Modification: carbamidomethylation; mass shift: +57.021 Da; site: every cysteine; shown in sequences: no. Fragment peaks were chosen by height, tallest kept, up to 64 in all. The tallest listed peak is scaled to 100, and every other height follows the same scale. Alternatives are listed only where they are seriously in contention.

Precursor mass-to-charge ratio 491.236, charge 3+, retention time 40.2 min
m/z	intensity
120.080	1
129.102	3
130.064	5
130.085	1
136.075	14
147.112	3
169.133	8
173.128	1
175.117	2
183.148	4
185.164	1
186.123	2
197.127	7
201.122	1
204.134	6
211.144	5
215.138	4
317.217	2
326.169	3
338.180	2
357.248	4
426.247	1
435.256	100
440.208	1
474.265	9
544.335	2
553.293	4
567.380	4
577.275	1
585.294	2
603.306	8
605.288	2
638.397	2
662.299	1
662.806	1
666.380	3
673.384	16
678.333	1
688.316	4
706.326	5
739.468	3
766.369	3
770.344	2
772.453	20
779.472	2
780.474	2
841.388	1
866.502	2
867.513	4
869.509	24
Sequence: DRFWTYEGLER
Reliability: confident
Alternative assignments: none
PTMs: none; Formula: C67H94N18O20; Calculated monoisotopic mass: 1470.6892 Da; Bond coverage: 4 of 10; Protein match: MOG interacting and ectopic P-granules protein 1 (mep-1, Q21502); Position in protein: 760-770; Neutral mass: 1470.686 Da
Identified fragments:
120.080  immonium F
136.075  immonium Y
175.117  y1
474.265  y4
585.294  y5-H2O
603.306  y5
678.333  a5
688.316  b5-H2O
706.326  b5
766.369  y6

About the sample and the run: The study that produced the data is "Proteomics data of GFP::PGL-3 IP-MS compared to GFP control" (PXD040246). The sample derives from Caenorhabditis elegans. Digestion protease: trypsin. Data were collected with HCD fragmentation on Orbitrap Exploris 480.